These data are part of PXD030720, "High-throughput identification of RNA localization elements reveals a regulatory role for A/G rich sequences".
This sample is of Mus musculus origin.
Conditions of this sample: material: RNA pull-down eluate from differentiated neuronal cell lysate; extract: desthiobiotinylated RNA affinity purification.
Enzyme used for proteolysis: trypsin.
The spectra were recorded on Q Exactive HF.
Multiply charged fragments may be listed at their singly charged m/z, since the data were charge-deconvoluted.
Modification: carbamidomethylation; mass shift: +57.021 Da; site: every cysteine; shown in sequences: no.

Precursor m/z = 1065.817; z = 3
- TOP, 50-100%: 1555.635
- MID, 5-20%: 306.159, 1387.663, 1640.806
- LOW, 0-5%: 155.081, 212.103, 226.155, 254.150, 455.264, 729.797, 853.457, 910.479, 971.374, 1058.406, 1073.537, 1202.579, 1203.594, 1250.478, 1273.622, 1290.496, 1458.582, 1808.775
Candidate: FPPLGGGGGIGYEANPGVPPATMSGSMMGSDMR [90%]
Mods: none | Species: Mus musculus | Precursor neutral mass: 3194.429 Da | Residues the ladder does not order: F1-L4, G5-I10, P16-V18, P20-A21, T22-M23, G25-D31, M32-R33
Marked peaks: y15+ = 1555.635 | b18+ = 1640.806 | b15+ = 1387.663 | y2+ = 306.159 | b10+ = 853.457 | b14+ = 1273.622 | int(PG) = 155.081 | y18+ = 1808.775 | y10+ = 1058.406 | b12+ = 1073.537 | y14+ = 1458.582 | b11+ = 910.479 | y14++ = 729.797 | b13+ = 1202.579 | int(PGV) = 254.150 | y9+ = 971.374 | y12+ = 1290.496 | b4+ = 455.264 | int(NP) = 212.103